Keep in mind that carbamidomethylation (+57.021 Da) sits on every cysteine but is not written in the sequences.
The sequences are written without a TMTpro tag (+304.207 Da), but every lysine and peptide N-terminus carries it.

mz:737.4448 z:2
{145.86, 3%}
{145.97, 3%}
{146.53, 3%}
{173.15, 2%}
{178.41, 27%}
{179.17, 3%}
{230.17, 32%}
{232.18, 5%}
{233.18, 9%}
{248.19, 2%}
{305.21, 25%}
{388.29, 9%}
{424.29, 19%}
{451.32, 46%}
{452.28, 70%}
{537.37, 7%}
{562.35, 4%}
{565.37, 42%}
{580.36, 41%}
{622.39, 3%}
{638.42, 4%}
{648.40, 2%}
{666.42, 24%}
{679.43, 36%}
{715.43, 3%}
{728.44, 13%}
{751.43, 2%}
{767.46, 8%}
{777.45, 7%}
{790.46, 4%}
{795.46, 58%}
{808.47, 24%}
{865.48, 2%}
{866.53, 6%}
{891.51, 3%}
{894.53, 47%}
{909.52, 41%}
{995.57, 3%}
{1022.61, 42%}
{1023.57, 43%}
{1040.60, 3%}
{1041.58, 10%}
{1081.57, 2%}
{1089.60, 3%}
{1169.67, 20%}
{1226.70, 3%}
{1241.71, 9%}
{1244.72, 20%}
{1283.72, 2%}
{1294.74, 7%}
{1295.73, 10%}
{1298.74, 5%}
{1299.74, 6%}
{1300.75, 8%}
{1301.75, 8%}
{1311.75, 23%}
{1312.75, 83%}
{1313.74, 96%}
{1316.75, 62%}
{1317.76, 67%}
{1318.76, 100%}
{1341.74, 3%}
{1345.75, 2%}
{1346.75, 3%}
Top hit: FLTEVEK 0.60; alternatively FITEVEK 0.40
Leucine and isoleucine cannot be told apart here.
Marked peaks, assuming the first:
ion	m/z
intact tag	305.21
a1	424.29
y1	451.32
b1	452.28
a2	537.37
y2-H2O	562.35
b2	565.37
y2	580.36
a3	638.42
b3-H2O	648.40
b3	666.42
y3	679.43
prec-H2O²⁺	728.44
a4	767.46
b4-H2O	777.45
y4-H2O	790.46
b4	795.46
y4	808.47
a5	866.53
y5-H2O	891.51
b5	894.53
y5	909.52
a6	995.57
y6	1022.61
b6	1023.57

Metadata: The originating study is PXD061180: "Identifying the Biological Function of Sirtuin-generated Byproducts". The origin of the sample is Homo sapiens. Recorded for this sample: strain: HCT116; material: cell lysate; extract: soluble fraction after 48-58 °C heat gradient; multiplexed treatments: water control, O-acetyl-ADP-ribose, ADP-ribose, nicotinamide, NAD, AMP (1 mM each). The protease here was trypsin. These are HCD spectra acquired on Orbitrap Fusion Lumos.